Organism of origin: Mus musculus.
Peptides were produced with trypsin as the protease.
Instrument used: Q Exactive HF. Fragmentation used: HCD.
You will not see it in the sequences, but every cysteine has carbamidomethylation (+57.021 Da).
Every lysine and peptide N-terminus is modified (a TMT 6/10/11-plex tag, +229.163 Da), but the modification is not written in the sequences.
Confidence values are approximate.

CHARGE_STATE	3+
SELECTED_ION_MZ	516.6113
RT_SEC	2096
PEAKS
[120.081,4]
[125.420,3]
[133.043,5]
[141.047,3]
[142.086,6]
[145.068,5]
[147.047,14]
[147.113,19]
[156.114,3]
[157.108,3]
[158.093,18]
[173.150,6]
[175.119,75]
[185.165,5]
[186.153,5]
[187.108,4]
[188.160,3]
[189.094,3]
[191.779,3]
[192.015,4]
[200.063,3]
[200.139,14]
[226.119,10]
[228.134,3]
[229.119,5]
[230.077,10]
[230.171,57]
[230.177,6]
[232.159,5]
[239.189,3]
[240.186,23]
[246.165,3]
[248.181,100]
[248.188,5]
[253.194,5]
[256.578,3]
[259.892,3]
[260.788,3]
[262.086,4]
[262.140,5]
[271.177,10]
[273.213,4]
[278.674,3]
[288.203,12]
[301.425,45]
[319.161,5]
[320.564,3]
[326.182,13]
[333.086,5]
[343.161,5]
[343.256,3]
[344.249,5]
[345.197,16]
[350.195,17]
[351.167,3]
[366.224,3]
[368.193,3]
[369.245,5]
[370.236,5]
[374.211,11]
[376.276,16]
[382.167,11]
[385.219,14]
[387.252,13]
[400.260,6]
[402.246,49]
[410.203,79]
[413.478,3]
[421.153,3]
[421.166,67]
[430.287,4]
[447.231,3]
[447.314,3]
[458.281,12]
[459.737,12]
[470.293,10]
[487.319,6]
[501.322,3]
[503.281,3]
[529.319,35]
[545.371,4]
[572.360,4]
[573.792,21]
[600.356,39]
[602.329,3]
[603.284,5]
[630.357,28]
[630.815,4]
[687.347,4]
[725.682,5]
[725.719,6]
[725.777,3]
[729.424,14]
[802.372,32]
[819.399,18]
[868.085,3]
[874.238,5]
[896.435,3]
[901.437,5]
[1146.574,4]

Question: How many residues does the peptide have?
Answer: 11 residues long.

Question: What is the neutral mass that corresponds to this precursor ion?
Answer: 1546.812 Da, where the mass equals 3 times (m/z − 1.00728).

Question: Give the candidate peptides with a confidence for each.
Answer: RTCGDVLDNLR
Conf.: 99%

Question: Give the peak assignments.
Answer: y1 +R (175.119), y2 +L (288.203), y3 +N (402.246), y5 +LD (630.357), y6 +V (729.424), b2 +RT (487.319), b5 +CGD (819.399), b5(2+) (410.203), b6(2+) +V (459.737), b8 +LD (1146.574), b8(2+) (573.792), b9(2+) +N (630.815), y1-H2O (157.108), y1-NH3 (158.093), y2-NH3 (271.177), y3-NH3 (385.219), b2-NH3 (470.293), b5-NH3 (802.372), b6-NH3 (901.437), CGD internal (333.086), LDN internal (343.161), Imm-C(cam) (133.043), intact tag (230.171)

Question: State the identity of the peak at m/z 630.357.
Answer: m/z 630.357: y5, the last 5 residues (LDNLR), charge 1+.

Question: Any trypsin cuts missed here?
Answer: The missed-cleavage count is 1, with no cut after R1.